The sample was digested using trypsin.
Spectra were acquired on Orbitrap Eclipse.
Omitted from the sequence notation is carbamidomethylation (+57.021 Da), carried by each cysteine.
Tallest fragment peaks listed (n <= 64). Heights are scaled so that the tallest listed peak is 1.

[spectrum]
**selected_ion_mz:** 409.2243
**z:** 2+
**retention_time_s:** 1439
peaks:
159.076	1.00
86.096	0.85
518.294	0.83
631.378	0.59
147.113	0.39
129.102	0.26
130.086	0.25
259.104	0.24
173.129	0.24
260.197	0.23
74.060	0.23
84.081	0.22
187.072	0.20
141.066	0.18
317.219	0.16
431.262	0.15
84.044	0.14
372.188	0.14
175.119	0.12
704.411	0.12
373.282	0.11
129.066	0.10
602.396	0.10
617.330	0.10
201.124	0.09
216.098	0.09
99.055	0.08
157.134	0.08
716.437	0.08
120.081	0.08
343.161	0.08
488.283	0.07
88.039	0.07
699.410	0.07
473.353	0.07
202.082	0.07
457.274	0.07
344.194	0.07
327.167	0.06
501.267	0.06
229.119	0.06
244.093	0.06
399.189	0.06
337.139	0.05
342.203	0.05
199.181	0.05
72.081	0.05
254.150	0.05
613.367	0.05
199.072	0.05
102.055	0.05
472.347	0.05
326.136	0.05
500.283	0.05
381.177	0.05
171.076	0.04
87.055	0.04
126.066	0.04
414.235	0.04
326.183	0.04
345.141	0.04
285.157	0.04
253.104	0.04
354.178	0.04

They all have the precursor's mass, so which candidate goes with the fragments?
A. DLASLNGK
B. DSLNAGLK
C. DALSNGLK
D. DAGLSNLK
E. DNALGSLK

Choice C, DALSNGLK.

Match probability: 99%
Interpreted peaks:
K-NH3 immonium: 84.081
L/I immonium: 86.096
N immonium: 87.055
a1: 88.039
y1-H2O: 129.102
y1-NH3: 130.086
y1: 147.113
a2: 159.076
int. LS-CO: 173.129
b2: 187.072
int. LS: 201.124
int. SN: 202.082
int. SNG: 259.104
y2: 260.197
int. NGL: 285.157
y3: 317.219
int. LSNG: 372.188
y4-NH3: 414.235
y4: 431.262
y5-H2O: 500.283
y5-NH3: 501.267
y5: 518.294
y6-H2O: 613.367
y6: 631.378